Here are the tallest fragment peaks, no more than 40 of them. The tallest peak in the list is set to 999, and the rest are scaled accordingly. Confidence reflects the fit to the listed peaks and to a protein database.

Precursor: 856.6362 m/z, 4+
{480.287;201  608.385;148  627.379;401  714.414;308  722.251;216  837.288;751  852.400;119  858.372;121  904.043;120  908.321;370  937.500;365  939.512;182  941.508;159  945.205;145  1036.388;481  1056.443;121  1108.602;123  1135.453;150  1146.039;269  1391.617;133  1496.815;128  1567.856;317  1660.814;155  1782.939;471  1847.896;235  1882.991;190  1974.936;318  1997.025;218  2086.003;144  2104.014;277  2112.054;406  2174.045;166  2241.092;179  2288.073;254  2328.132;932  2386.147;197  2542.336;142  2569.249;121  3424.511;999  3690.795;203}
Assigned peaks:
837.288 → b6-18
1036.388 → b8-18
627.379 → y5
908.321 → b7-18
1974.936 → y16
714.414 → y6
722.251 → b5-18
2174.045 → y18
1660.814 → y14
1135.453 → b9-18
2086.003 → y17-17
2569.249 → y22
904.043 → b22^3
Peptide call: M[+15.9949]EWNYDAQVN[-17.0265]AQQWADKC[+57.0215]TFSHSPIELR
Chance of being right: 0.25
Other contenders: M[+15.9949]EWNYDAQVNAQ[-17.0265]QWADKC[+57.0215]TFSHSPIELR (0.05); M[+15.9949]EWNYDAQVNAQQ[-17.0265]WADKC[+57.0215]TFSHSPIELR (0.05)

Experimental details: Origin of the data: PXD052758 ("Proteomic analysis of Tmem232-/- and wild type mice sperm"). Sample from Mus musculus. Sample details: material: sperm from caudal epididymis; time: 8 weeks old; multiplexed genotypes: Tmem232 knockout and wild type. Peptides were produced with trypsin as the protease. The mass spectrometer was timsTOF Pro. Note that fragments of known charge are reported as if singly charged.